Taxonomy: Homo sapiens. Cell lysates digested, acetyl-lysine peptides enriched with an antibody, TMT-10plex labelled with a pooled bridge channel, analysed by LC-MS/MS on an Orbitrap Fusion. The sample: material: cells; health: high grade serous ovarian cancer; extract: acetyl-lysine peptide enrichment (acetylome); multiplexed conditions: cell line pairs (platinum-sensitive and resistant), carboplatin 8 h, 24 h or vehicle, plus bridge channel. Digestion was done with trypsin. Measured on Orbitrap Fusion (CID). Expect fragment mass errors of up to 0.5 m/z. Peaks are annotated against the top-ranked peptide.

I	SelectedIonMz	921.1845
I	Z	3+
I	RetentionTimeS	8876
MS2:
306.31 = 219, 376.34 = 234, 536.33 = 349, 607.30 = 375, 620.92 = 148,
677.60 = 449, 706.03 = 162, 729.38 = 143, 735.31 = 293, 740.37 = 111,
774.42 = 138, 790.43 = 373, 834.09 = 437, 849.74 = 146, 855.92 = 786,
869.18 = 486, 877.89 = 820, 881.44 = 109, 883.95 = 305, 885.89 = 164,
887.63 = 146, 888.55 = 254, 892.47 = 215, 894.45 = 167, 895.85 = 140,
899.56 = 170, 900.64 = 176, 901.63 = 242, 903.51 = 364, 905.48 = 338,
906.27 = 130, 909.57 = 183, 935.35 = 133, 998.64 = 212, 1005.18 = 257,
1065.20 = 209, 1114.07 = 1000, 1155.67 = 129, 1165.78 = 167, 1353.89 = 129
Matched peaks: y1+ at 376.34; y2+ at 536.33; y3+ at 607.30; b8++ at 620.92; b9++ at 677.60; b10++ at 706.03; b4+ at 729.38; y4+ at 735.31; b11-H2O++ at 740.37; b13++ at 849.74; b5-H2O+ at 881.44; b5+ at 899.56; y6+ at 935.35; b6+ at 998.64; b16-H2O++ at 1005.18; b18++ at 1114.07; y8+ at 1165.78; b9+ at 1353.89
Putative peptide: [TMT6plex]-C[Carbamidomethyl]LLLK[Acetyl]VNQIGSVTESLQAC[Carbamidomethyl]K[TMT6plex] [80%]; [TMT6plex]-C[Carbamidomethyl]LLLK[Acetyl]VNQIGSVTESIQAC[Carbamidomethyl]K[TMT6plex] [15%]
These differ only by I and L, which have the same mass.
Neutral mass: 2760.532 Da